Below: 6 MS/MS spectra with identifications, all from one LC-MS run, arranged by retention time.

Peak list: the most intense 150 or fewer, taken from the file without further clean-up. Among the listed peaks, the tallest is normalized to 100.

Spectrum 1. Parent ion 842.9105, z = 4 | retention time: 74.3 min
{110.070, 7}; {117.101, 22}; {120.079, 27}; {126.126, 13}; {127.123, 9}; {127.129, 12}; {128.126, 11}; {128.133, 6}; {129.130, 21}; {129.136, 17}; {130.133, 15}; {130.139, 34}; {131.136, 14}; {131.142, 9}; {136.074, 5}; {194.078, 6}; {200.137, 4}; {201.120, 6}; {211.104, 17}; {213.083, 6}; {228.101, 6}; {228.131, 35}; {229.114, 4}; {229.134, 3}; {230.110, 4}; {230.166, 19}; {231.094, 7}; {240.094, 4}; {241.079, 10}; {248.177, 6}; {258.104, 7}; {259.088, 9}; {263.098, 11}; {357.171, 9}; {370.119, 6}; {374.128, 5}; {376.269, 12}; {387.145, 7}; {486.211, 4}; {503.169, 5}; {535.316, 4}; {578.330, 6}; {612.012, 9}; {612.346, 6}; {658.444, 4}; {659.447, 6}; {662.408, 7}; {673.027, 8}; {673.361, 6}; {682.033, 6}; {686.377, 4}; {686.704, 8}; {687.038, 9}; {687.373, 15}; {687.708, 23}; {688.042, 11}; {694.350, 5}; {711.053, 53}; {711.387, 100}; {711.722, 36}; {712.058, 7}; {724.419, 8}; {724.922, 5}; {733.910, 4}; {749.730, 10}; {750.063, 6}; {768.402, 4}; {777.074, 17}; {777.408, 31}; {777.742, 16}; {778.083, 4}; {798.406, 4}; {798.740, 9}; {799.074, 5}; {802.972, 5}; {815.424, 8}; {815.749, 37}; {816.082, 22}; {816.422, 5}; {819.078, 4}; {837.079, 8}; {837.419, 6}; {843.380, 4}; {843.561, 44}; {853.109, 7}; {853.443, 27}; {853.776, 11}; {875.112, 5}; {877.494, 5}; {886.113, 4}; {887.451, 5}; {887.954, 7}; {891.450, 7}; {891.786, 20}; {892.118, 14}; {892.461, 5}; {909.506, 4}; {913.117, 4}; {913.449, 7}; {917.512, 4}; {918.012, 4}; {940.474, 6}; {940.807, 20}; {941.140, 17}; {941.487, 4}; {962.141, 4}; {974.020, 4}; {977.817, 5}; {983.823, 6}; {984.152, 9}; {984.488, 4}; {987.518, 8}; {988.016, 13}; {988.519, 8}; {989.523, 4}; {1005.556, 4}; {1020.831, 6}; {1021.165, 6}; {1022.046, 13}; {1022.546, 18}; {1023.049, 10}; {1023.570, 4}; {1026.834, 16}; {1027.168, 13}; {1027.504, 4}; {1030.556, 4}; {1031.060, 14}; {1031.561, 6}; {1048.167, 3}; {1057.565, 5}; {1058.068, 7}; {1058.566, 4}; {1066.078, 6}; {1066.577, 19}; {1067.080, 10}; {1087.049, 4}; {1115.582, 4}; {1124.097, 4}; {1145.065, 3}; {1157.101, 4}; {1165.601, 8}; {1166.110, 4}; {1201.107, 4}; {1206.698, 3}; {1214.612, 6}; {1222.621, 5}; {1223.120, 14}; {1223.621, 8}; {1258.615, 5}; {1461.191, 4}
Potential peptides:
  VQEEFDIDM(ox)DAPETERAAVAIQSQFRK(tmt) 90%
Peak labels:
- 711.387: y17^3 isotope
- 711.053: y17^3
- 711.722: y17^3 2nd isotope
- 228.131: b2
- 130.139: tag reporter
- 120.079: Imm-F
- 687.708: y16^3 isotope
- 129.130: tag reporter
- 230.166: whole tag
- 1022.546: y16-NH3^2 isotope
- 211.104: b2-NH3
- 129.136: tag reporter
- 130.133: tag reporter
- 687.373: y16^3
- 131.136: tag reporter
- 126.126: tag reporter
- 1022.046: y16-NH3^2
- 376.269: y1
- 127.129: tag reporter
- 688.042: y16^3 2nd isotope
- 128.126: tag reporter
- 1023.049: y16-NH3^2 2nd isotope
- 798.740: y19^3 isotope
- 357.171: b3
- 127.123: tag reporter
- 612.012: y14^3
- 131.142: tag reporter
- 724.419: y11^2
- 1058.068: y17-NH3^2 isotope
- 712.058: y17^3 3rd isotope
- 662.408: y3-NH3
- 387.145: internal QEE
- 612.346: y14^3 isotope
- 128.133: tag reporter
- 1066.078: y17^2
- 578.330: y13^3
- 724.922: y11^2 isotope
- 1057.565: y17-NH3^2
- 877.494: y5-NH3
- 799.074: y19^3 2nd isotope
- 1058.566: y17-NH3^2 2nd isotope
- 1030.556: y16^2
- 918.012: y14^2 isotope
- 798.406: y19^3
- 486.211: b4
- 917.512: y14^2
- 1005.556: y6-NH3
- 535.316: y12^3
- 200.137: a2
- 229.134: b2 isotope
- 1206.698: y8

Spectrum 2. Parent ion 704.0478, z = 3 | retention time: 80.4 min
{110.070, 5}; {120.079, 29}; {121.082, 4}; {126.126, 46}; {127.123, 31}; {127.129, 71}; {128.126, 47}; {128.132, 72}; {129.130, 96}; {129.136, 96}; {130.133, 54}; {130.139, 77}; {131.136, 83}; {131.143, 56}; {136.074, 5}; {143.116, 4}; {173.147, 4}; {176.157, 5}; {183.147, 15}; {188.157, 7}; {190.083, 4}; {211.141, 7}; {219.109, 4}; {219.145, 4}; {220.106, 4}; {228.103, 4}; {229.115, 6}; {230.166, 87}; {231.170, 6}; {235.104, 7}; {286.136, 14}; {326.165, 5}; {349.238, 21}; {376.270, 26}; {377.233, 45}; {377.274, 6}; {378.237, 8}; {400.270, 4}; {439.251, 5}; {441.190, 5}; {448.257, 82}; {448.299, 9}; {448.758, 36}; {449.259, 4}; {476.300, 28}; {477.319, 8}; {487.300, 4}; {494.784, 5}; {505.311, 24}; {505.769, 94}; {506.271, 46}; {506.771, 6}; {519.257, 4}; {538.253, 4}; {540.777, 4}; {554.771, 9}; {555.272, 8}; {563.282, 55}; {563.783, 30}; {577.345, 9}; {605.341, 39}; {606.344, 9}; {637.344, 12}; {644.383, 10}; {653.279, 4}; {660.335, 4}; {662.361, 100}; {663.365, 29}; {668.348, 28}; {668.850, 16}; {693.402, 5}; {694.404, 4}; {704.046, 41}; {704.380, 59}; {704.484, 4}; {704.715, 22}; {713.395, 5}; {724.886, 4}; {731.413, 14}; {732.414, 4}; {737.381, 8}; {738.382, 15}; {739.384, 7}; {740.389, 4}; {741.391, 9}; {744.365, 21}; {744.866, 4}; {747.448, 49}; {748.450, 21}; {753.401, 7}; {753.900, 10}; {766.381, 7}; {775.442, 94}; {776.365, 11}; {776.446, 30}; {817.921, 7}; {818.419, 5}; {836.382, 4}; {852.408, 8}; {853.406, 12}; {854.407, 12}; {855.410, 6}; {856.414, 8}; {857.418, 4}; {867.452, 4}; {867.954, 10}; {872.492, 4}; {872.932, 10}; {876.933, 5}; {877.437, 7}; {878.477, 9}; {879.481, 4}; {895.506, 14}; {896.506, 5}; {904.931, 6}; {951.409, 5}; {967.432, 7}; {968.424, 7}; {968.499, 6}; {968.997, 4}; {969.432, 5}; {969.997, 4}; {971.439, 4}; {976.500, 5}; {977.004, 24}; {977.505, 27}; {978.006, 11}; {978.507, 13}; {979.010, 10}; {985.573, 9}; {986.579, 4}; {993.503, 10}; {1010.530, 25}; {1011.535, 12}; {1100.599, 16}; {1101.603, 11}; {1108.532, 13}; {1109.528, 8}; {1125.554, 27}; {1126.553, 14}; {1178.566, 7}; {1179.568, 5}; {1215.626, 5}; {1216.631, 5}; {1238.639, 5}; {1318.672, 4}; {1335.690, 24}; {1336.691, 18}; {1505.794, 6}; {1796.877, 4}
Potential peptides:
  (tmt)-FVEGLPIN(deam)DFSREK(tmt) 99%
Peak labels:
- 662.361: b4
- 129.130: tag reporter
- 129.136: tag reporter
- 775.442: b5
- 505.769: y6^2
- 230.166: whole tag
- 131.136: tag reporter
- 448.257: y5^2
- 130.139: tag reporter
- 128.132: tag reporter
- 127.129: tag reporter
- 704.380: prec^3 isotope
- 131.143: tag reporter
- 563.282: y7^2
- 130.133: tag reporter
- 747.448: a5
- 128.126: tag reporter
- 506.271: y6^2 isotope
- 126.126: tag reporter
- 377.233: b1
- 704.046: prec^3
- 605.341: b3
- 448.758: y5^2 isotope
- 127.123: tag reporter
- 563.783: y7^2 isotope
- 776.446: b5 isotope
- 663.365: b4 isotope
- 120.079: Imm-F
- 476.300: b2
- 668.348: y9^2
- 1125.554: y7
- 376.270: y1
- 1010.530: y6
- 505.311: y2
- 1335.690: y9
- 704.715: prec^3 2nd isotope
- 748.450: a5 isotope
- 349.238: a1
- 1336.691: y9 isotope
- 668.850: y9^2 isotope
- 1100.599: b8
- 183.147: internal LP-CO
- 731.413: y4-NH3
- 1126.553: y7 isotope
- 895.506: y5
- 286.136: internal VEG
- 1108.532: y7-NH3
- 1011.535: y6 isotope
- 1101.603: b8 isotope
- 644.383: y3-NH3
- 993.503: y6-NH3
- 753.900: y11^2 isotope
- 606.344: b3 isotope
- 554.771: y7-NH3^2
- 577.345: a3
- 985.573: b7
- 878.477: y5-NH3
- 1109.528: y7-NH3 isotope
- 378.237: b1 isotope
- 555.272: y7-NH3^2 isotope
- 817.921: y12^2
- 753.401: y11^2
- 211.141: internal LP
- 235.104: internal FS
- 229.115: internal VE
- 1505.794: y11
- 506.771: y6^2 2nd isotope
- 231.170: whole tag isotope
- 377.274: y1 isotope
- 1215.626: b9
- 441.190: internal PIN(deam)D
- 896.506: y5 isotope
- 818.419: y12^2 isotope
- 1216.631: b9 isotope
- 326.165: internal PIN(deam)
- 439.251: y5-H2O^2
- 1238.639: y8
- 732.414: y4-NH3 isotope
- 1318.672: y9-NH3
- 872.492: b6
- 879.481: y5-NH3 isotope
- 867.452: y13^2
- 986.579: b7 isotope
- 487.300: y2-H2O
- 121.082: Imm-F isotope
- 724.886: y10^2
- 449.259: y5^2 2nd isotope

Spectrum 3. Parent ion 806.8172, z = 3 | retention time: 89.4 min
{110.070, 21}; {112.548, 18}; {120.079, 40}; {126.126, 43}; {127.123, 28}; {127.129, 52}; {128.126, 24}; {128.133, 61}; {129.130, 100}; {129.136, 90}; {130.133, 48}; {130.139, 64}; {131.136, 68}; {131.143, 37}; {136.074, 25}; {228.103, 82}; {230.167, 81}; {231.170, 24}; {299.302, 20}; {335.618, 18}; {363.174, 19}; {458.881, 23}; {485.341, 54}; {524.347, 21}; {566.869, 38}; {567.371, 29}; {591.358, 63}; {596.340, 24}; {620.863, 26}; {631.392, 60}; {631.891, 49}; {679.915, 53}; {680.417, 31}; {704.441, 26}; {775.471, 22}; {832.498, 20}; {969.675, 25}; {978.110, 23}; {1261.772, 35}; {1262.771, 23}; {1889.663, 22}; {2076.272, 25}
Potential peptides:
  (tmt)-K(tmt)VVLAYEPVWAIGTGK(tmt) 90%
Peak labels:
- 129.130: tag reporter
- 129.136: tag reporter
- 230.167: whole tag
- 131.136: tag reporter
- 130.139: tag reporter
- 591.358: y4
- 128.133: tag reporter
- 631.392: b7^2
- 485.341: b5^2
- 679.915: b8^2
- 127.129: tag reporter
- 631.891: b7^2 isotope
- 130.133: tag reporter
- 126.126: tag reporter
- 566.869: b6^2
- 131.143: tag reporter
- 1261.772: b7
- 680.417: b8^2 isotope
- 567.371: b6^2 isotope
- 127.123: tag reporter
- 704.441: y5
- 136.074: Imm-Y
- 969.675: b5
- 128.126: tag reporter
- 231.170: whole tag isotope
- 1262.771: b7 isotope
- 775.471: y6

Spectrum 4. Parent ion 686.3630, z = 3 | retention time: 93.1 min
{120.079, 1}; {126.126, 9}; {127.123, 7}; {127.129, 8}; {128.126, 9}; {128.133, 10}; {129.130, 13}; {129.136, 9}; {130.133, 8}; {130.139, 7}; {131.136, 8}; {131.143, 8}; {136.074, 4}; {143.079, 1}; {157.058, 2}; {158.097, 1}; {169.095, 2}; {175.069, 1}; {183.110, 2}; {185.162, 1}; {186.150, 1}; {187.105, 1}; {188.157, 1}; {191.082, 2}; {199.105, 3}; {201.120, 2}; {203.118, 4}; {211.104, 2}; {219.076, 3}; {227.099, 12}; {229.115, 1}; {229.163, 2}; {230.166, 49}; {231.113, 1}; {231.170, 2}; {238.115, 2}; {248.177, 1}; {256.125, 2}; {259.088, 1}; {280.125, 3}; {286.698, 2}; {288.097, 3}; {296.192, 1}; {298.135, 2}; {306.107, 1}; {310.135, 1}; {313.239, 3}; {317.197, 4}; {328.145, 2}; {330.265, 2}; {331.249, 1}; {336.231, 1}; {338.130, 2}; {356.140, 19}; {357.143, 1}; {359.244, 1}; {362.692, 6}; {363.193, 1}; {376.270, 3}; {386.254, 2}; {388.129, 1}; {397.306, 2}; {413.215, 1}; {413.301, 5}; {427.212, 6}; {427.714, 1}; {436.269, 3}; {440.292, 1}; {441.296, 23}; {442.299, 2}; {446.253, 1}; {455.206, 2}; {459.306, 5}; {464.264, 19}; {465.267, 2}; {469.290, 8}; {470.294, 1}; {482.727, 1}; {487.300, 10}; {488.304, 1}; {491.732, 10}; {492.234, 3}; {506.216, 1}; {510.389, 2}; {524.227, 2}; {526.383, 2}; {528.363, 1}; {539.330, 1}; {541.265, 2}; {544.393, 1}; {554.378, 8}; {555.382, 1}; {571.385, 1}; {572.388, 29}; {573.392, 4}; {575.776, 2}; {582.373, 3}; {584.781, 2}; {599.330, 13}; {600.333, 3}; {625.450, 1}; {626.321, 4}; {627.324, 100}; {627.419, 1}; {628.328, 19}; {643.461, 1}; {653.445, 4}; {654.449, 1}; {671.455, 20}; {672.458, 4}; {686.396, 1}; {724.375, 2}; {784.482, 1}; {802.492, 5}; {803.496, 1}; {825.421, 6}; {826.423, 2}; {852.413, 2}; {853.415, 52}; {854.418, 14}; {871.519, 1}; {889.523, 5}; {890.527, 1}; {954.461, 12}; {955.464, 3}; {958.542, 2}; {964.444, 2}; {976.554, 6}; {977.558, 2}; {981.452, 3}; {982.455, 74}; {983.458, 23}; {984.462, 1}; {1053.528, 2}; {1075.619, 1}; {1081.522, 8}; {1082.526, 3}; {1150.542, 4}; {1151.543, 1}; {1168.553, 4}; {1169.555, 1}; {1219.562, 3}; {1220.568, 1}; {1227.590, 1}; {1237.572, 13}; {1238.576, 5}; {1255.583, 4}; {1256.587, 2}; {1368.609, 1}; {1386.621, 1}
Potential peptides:
  (tmt)-SFYPEEVSSMVLT(-h2o)K(tmt) 90%
Peak labels:
- 627.324: b3
- 982.455: b6
- 853.415: b5
- 230.166: whole tag
- 572.388: y3
- 441.296: y2-H2O
- 983.458: b6 isotope
- 671.455: y4
- 464.264: b2
- 628.328: b3 isotope
- 356.140: internal PEE
- 854.418: b5 isotope
- 129.130: tag reporter
- 599.330: a3
- 1237.572: b9-H2O
- 227.099: internal PE
- 954.461: a6
- 128.133: tag reporter
- 129.136: tag reporter
- 126.126: tag reporter
- 128.126: tag reporter
- 127.129: tag reporter
- 130.133: tag reporter
- 554.378: y3-H2O
- 131.136: tag reporter
- 131.143: tag reporter
- 1081.522: b7
- 127.123: tag reporter
- 130.139: tag reporter
- 825.421: a5
- 976.554: y7
- 1238.576: b9-H2O isotope
- 802.492: y5
- 889.523: y6
- 459.306: y2
- 1150.542: b8-H2O
- 1255.583: b9
- 317.197: b1
- 573.392: y3 isotope
- 653.445: y4-H2O
- 136.074: Imm-Y
- 672.458: y4 isotope
- 1168.553: b8
- 203.118: internal MV-CO
- 219.076: internal SM
- 436.269: a2
- 955.464: a6 isotope
- 199.105: internal PE-CO
- 288.097: internal SSM-H2O
- 376.270: y1
- 1082.526: b7 isotope
- 600.333: a3 isotope
- 442.299: y2-H2O isotope
- 191.082: internal SM-CO
- 964.444: b6-H2O
- 211.104: internal EV-H2O
- 465.267: b2 isotope
- 338.130: internal PEE-H2O
- 231.170: whole tag isotope
- 169.095: internal VS-H2O
- 826.423: a5 isotope
- 1256.587: b9 isotope
- 977.558: y7 isotope
- 958.542: y7-H2O
- 201.120: internal EV-CO
- 157.058: internal SS-H2O
- 1053.528: a7
- 455.206: internal PEEV
- 286.698: y3^2
- 724.375: b4
- 1151.543: b8-H2O isotope
- 359.244: y1-NH3
- 357.143: internal PEE isotope
- 803.496: y5 isotope
- 1227.590: a9
- 306.107: internal SSM
- 120.079: Imm-F
- 784.482: y5-H2O
- 231.113: internal MV
- 1386.621: b10
- 890.527: y6 isotope
- 1169.555: b8 isotope
- 871.519: y6-H2O
- 187.105: internal VS
- 984.462: b6 2nd isotope
- 336.231: y4^2
- 259.088: internal EE
- 555.382: y3-H2O isotope
- 446.253: b2-H2O
- 229.115: internal EV
- 175.069: internal SS
- 1368.609: b10-H2O
- 1075.619: y8
- 296.192: internal VLT(-h2o)
- 654.449: y4-H2O isotope

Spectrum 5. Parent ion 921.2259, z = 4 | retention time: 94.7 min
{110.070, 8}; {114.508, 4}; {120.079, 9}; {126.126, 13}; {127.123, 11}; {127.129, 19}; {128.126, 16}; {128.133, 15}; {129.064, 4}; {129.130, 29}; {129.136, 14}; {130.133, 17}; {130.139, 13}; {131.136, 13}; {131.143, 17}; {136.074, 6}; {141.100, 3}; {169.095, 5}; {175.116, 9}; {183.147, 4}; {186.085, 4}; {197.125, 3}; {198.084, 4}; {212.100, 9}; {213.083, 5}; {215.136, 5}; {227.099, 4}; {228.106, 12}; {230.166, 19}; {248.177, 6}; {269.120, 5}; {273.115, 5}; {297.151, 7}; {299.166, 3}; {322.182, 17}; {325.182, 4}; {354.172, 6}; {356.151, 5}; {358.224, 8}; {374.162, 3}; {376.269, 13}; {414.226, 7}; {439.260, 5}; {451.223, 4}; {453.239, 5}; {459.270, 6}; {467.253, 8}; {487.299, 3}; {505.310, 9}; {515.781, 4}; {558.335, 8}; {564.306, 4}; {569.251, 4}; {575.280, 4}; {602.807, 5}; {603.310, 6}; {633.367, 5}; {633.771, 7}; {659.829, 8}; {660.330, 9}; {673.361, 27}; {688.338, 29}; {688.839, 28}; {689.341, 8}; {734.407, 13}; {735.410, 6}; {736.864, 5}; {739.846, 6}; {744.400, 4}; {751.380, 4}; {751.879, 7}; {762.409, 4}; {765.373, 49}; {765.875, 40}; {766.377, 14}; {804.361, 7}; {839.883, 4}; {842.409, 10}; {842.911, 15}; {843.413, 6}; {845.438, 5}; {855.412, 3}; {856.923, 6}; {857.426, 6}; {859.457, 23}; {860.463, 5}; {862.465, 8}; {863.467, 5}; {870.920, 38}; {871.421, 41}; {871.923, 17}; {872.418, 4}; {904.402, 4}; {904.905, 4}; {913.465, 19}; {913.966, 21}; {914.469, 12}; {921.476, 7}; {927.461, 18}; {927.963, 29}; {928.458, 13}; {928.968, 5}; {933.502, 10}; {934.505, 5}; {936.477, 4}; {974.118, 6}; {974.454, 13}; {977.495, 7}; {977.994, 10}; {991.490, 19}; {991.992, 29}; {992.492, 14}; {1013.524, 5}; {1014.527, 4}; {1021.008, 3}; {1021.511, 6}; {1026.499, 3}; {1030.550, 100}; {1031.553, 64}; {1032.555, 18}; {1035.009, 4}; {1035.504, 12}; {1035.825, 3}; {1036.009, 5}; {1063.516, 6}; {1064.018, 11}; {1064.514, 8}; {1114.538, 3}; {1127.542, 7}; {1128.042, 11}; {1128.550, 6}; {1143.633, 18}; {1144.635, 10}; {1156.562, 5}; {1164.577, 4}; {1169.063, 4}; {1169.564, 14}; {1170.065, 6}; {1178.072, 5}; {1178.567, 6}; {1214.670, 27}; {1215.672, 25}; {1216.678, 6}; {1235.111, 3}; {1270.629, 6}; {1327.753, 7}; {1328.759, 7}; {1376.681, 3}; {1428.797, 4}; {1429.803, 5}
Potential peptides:
  (tmt)-QTVN(deam)RGGGGFGGGPGPGGLQSGQTIALPAQGLIEFR 98%
Peak labels:
- 1030.550: y9
- 1031.553: y9 isotope
- 765.373: b15^2
- 871.421: b18^2 isotope
- 765.875: b15^2 isotope
- 870.920: b18^2
- 927.963: b19^2 isotope
- 129.130: tag reporter
- 688.338: b13^2
- 991.992: b20^2 isotope
- 688.839: b13^2 isotope
- 1214.670: y11
- 673.361: b4
- 1215.672: y11 isotope
- 230.166: whole tag
- 991.490: b20^2
- 127.129: tag reporter
- 927.461: b19^2
- 1032.555: y9 2nd isotope
- 1143.633: y10
- 131.143: tag reporter
- 130.133: tag reporter
- 871.923: b18^2 2nd isotope
- 322.182: y2
- 128.126: tag reporter
- 128.133: tag reporter
- 842.911: b17^2 isotope
- 992.492: b20^2 2nd isotope
- 1169.564: b24-NH3^2
- 766.377: b15^2 2nd isotope
- 129.136: tag reporter
- 126.126: tag reporter
- 734.407: y6
- 928.458: b19^2 2nd isotope
- 130.139: tag reporter
- 131.136: tag reporter
- 1064.018: b22^2 isotope
- 1128.042: b23^2 isotope
- 127.123: tag reporter
- 933.502: y8
- 842.409: b17^2
- 1144.635: y10 isotope
- 212.100: internal GGP
- 120.079: Imm-F
- 175.116: y1
- 660.330: b12^2 isotope
- 689.341: b13^2 2nd isotope
- 358.224: b1
- 558.335: b3
- 862.465: y7
- 467.253: y8^2
- 1064.514: b22^2 2nd isotope
- 659.829: b12^2
- 1328.759: y12 isotope
- 1327.753: y12
- 414.226: internal QTIA
- 297.151: internal PAQ
- 1127.542: b23^2
- 1170.065: b24-NH3^2 isotope
- 603.310: b10^2 isotope
- 1216.678: y11 2nd isotope
- 1178.567: b24^2 isotope
- 1063.516: b22^2
- 843.413: b17^2 2nd isotope
- 1128.550: b23^2 2nd isotope
- 459.270: b2
- 735.410: y6 isotope
- 354.172: internal PAQG
- 602.807: b10^2
- 273.115: internal QSG
- 169.095: internal PA
- 928.968: b19^2 3rd isotope
- 215.136: internal TI
- 1429.803: y13 isotope
- 863.467: y7 isotope
- 269.120: internal GGGP
- 1013.524: y9-NH3
- 845.438: y7-NH3
- 934.505: y8 isotope
- 1178.072: b24^2
- 736.864: b14^2
- 453.239: internal PGGLQ
- 451.223: y3
- 515.781: y9^2
- 1014.527: y9-NH3 isotope
- 1169.063: b24-H2O^2
- 564.306: y4
- 872.418: b18^2 3rd isotope
- 1035.009: b21^2
- 1428.797: y13
- 186.085: internal GQ
- 325.182: internal PGGL
- 141.100: internal PA-CO
- 374.162: internal SGQT
- 1026.499: b21-NH3^2
- 197.125: internal TI-H2O
- 299.166: internal GLQ

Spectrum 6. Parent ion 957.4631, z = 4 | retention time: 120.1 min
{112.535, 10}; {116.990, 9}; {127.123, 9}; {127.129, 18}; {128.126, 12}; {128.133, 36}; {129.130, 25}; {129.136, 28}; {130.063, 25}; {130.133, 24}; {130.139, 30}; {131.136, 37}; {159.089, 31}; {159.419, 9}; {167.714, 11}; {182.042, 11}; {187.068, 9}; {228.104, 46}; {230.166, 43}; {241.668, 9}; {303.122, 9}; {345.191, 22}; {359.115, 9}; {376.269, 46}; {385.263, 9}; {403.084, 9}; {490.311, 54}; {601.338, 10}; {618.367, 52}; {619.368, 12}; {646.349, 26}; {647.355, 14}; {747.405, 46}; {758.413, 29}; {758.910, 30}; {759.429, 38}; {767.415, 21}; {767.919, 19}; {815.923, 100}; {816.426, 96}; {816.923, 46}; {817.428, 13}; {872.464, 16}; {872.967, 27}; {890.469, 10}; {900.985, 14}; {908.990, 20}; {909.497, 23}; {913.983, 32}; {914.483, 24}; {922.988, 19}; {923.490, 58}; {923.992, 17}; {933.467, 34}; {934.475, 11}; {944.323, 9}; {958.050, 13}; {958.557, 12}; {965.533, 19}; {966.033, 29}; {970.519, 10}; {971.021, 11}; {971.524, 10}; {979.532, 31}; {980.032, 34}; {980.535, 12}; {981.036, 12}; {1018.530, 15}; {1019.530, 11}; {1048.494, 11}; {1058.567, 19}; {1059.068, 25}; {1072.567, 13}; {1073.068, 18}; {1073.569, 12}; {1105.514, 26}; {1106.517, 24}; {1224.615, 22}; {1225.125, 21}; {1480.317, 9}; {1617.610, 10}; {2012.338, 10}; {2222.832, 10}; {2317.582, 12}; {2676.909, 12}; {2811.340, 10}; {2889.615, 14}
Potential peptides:
  (tmt)-DSTLIMQLLRDN(deam)LTLWTSDM(ox)QGDGEEQNK(tmt) 95%
Peak labels:
- 815.923: b12^2
- 816.426: b12^2 isotope
- 490.311: y2
- 618.367: y3
- 376.269: y1
- 747.405: y4
- 816.923: b12^2 2nd isotope
- 230.166: whole tag
- 759.429: b5
- 131.136: tag reporter
- 128.133: tag reporter
- 933.467: y6
- 980.032: b15^2 isotope
- 913.983: b14-H2O^2
- 159.089: Imm-W
- 979.532: b15^2
- 130.139: tag reporter
- 758.910: b11^2 isotope
- 758.413: b11^2
- 129.136: tag reporter
- 872.967: b13^2 isotope
- 1105.514: y8
- 646.349: b4
- 129.130: tag reporter
- 1106.517: y8 isotope
- 130.133: tag reporter
- 914.483: b14-H2O^2 isotope
- 345.191: b1
- 922.988: b14^2
- 127.129: tag reporter
- 1073.068: b16^2 isotope
- 872.464: b13^2
- 1018.530: b7
- 647.355: b4 isotope
- 817.428: b12^2 3rd isotope
- 1072.567: b16^2
- 619.368: y3 isotope
- 980.535: b15^2 2nd isotope
- 128.126: tag reporter
- 981.036: b15^2 3rd isotope
- 1073.569: b16^2 2nd isotope
- 1019.530: b7 isotope
- 971.021: b15-H2O^2 isotope
- 1048.494: y7
- 934.475: y6 isotope
- 970.519: b15-H2O^2
- 890.469: b6
- 971.524: b15-H2O^2 2nd isotope
- 601.338: y3-NH3
- 187.068: internal GE
- 127.123: tag reporter
- 359.115: internal GDGE

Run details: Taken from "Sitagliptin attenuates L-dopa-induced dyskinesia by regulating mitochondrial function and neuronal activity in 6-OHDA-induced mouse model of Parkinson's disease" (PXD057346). The specimen is from Mus musculus. Sample conditions: run type: fraction series; material: striatum; mixed conditions: vehicle + L-dopa and sitagliptin + L-dopa; fraction: fraction 09. Proteolytic enzyme: trypsin. For these measurements the instrument was Orbitrap Exploris 240 and fragmentation was done by HCD.